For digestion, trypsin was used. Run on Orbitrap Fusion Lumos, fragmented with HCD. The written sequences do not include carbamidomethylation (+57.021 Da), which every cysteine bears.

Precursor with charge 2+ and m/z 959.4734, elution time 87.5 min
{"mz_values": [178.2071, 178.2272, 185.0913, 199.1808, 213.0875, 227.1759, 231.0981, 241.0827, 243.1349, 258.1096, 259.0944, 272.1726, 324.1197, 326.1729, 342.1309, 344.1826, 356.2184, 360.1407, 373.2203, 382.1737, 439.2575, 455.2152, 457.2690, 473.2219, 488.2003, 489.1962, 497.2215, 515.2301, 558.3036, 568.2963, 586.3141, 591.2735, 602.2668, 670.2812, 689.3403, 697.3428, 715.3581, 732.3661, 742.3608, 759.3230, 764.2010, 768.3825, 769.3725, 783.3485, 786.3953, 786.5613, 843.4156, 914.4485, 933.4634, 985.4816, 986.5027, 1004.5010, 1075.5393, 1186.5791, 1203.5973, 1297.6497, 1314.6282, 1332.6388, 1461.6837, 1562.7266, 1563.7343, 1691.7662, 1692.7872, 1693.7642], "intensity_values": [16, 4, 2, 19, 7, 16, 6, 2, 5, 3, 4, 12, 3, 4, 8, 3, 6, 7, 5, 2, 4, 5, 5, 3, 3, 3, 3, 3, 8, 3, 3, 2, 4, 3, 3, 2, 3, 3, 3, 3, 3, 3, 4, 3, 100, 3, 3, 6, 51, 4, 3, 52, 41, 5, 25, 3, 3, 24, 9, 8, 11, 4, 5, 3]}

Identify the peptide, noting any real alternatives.
1) LLETEEQAAFPMGGATPR, firm, 99%

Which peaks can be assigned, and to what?
- a2, 199.1808
- internal ET-18, 213.0875
- b2, 227.1759
- internal ET, 231.0981
- internal EE-18, 241.0827
- internal LE, 243.1349
- internal EQ, 258.1096
- internal EE, 259.0944
- y2, 272.1726
- internal LET-18, 326.1729
- internal ETE-18, 342.1309
- internal LET, 344.1826
- b3, 356.2184
- internal ETE, 360.1407
- y3, 373.2203
- b4-18, 439.2575
- b4, 457.2690
- internal LETE, 473.2219
- internal TEEQ, 488.2003
- internal PMGGAT, 515.2301
- y6, 558.3036
- b5-18, 568.2963
- b5, 586.3141
- y7, 689.3403
- b6-18, 697.3428
- b6, 715.3581
- y8-18, 768.3825
- y8-17, 769.3725
- y8, 786.3953
- b7, 843.4156
- b8, 914.4485
- y9, 933.4634
- b9, 985.4816
- y10, 1004.5010
- y11, 1075.5393
- y12-17, 1186.5791
- y12, 1203.5973
- y13-18, 1314.6282
- y13, 1332.6388
- y14, 1461.6837
- y15, 1562.7266
- y15+i, 1563.7343
- y16, 1691.7662

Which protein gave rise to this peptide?
Amine oxidase (AOC3, A0A1D5RHN2), residues 578 to 595; number of other genes with the same peptide: 1.

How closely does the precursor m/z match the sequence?
m/z calculated: 959.4724. Resulting error: +1.1 ppm.

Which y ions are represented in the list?
y2, y3, y6, y7, y8, y9, y10, y11, y12, y13, y14, y15 and y16.

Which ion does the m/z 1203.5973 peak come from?
Identity of m/z 1203.5973: y12 - the last 12 residues (QAAFPMGGATPR), charge 1+.